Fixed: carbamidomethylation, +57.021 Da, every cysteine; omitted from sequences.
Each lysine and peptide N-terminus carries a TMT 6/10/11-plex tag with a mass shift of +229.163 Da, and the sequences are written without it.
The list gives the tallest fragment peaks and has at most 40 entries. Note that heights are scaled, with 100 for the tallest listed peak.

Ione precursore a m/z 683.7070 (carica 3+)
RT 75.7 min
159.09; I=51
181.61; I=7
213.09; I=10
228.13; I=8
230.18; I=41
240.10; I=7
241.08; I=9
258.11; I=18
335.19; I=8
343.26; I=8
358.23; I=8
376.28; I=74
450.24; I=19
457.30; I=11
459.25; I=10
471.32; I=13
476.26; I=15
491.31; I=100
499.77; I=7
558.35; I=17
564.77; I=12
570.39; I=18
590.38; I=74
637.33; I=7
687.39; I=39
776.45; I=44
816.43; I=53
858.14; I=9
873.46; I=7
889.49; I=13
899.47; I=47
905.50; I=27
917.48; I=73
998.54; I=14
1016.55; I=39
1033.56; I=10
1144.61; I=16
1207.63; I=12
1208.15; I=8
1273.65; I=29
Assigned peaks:
  159.09 imm W
  228.13 int VQ
  240.10 int QE-H2O
  258.11 int QE
  343.26 b1
  376.28 y1
  457.30 b2
  491.31 y2
  558.35 b3
  590.38 y3
  687.39 b4
  776.45 y4
  816.43 b5
  889.49 a6
  899.47 b6-H2O
  905.50 y5
  917.48 b6
  998.54 b7-H2O
  1016.55 b7
  1033.56 y6
  1144.61 b8
  1273.65 b9
Proposed sequence: LNTEETVQEWVDK - secure, 99%
Modifications: only the fixed ones; Formula: C85[13C]8H147N19[15N]2O30; Theoretical neutral mass: 2048.0832 Da; Intensity explained: 78%; Cleavages seen: 12 of 12; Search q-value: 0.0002; Neutral mass: 2048.099 Da

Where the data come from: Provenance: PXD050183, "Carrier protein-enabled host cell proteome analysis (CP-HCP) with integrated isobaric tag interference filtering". Organism(s): Escherichia coli. The study tests how a high-abundance recombinant protein (BSA) interferes with quantification of E. coli host cell proteins in TMT-multiplexed carrier-proteome experiments. It compares MS2 and MS3 (SPS with real-time search) acquisition methods and introduces an interference detection channel to flag co-isolation and co-fragmentation. Experimental condition: strain: DH5-alpha; material: cell lysate digest; medium: LB broth. Protease for the digest: trypsin. Fragmentation by HCD; spectra measured on Orbitrap Fusion.